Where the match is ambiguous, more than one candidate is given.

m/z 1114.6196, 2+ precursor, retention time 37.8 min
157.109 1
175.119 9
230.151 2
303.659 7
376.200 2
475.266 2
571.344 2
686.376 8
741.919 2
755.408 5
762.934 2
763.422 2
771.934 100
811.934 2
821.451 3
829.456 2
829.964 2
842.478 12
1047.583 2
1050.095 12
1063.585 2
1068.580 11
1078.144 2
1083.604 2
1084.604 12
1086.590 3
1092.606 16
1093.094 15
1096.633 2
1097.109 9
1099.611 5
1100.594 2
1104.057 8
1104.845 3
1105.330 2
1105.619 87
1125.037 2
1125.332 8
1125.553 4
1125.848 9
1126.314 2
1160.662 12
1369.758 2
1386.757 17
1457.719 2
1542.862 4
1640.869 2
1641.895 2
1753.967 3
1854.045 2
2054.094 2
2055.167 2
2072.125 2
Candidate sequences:
1. EVTKLDRPELTSASIIVSGGR (near certain)
Modifications: none
Elemental formula: C95H166N28O33
Neutral mass: 2227.225 Da
Interpreted peaks: 157.11: y1-H2O | 175.12: y1 | 230.15: int TK | 376.20: y4 | 475.27: y5 | 571.34: b5 | 686.38: b6 | 755.41: b14-H2O²⁺ | 762.93: y15-H2O²⁺ | 763.42: y15-NH3²⁺ | 771.93: y15²⁺ | 811.93: b15-H2O²⁺ | 829.46: y16²⁺ | 829.96: y16²⁺ 13C | 842.48: b7 | 1047.58: y11 | 1050.10: y20²⁺ | 1068.58: b9 | 1105.62: prec-H2O²⁺ | 1160.66: y12 | 1369.76: b12 | 1386.76: y14 | 1542.86: y15 | 1640.87: b15 | 1753.97: b16 | 2054.09: b20

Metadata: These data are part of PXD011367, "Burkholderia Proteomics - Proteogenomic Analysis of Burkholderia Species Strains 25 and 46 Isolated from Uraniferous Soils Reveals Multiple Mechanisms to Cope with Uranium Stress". The material is from Burkholderia sp. H5.7(2011). The proteins had been digested by trypsin. Instrument: Q Exactive.